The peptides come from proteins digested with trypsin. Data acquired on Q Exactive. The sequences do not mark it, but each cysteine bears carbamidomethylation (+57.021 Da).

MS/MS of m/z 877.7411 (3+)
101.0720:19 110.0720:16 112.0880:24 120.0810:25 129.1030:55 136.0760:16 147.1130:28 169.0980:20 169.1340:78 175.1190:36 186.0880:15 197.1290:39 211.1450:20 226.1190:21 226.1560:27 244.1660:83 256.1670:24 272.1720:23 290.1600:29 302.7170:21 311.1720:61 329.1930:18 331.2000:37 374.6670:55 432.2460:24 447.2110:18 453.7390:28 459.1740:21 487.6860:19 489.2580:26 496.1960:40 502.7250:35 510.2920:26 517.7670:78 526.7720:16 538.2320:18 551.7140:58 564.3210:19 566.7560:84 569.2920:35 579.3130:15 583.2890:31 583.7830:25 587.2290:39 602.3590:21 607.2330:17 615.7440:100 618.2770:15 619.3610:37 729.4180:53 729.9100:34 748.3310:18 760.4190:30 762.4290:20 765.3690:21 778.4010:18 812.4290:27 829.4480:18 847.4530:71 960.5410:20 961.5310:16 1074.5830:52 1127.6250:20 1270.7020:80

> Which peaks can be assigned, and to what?
y1 +K 147.1130, y2 +P 244.1660, y3 +S 331.2000, y4 +T 432.2460, y8 760.4190, y9 +S 847.4530, y10 +L 960.5410, y11 +N 1074.5830, y13 +PV 1270.7020, b7++ 459.1740, b8++ +G 487.6860, b9++ +Q 551.7140, b10++ +A 587.2290, b11++ +G 615.7440, y1-H2O 129.1030, y2-H2O 226.1560, b4-H3PO4 510.2920, b6-H3PO4 748.3310, b6-H3PO4++ 374.6670, b9-H3PO4++ 502.7250, b11-H3PO4++ 566.7560, b11-NH3++ 607.2330, internal-PV-CO 169.1340, internal-GQ 186.0880, internal-PV 197.1290, internal-PVN 311.1720, imm Q 101.0720, imm R-NH3 112.0880

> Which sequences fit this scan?
RRQS[Phospho]S[Phospho]AAGQAGMPVNLSGTGLTSPK
Posterior probability: 0.99

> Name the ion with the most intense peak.
The peak at m/z 615.7440 comes from b11++, that is, the first 11 residues (RRQSSAAGQAG), charge 2+.

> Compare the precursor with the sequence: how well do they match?
The theoretical value, m/z 877.7418, yields a relative error of -0.9 ppm.

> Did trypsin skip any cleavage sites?
2 found, after R1 and R2.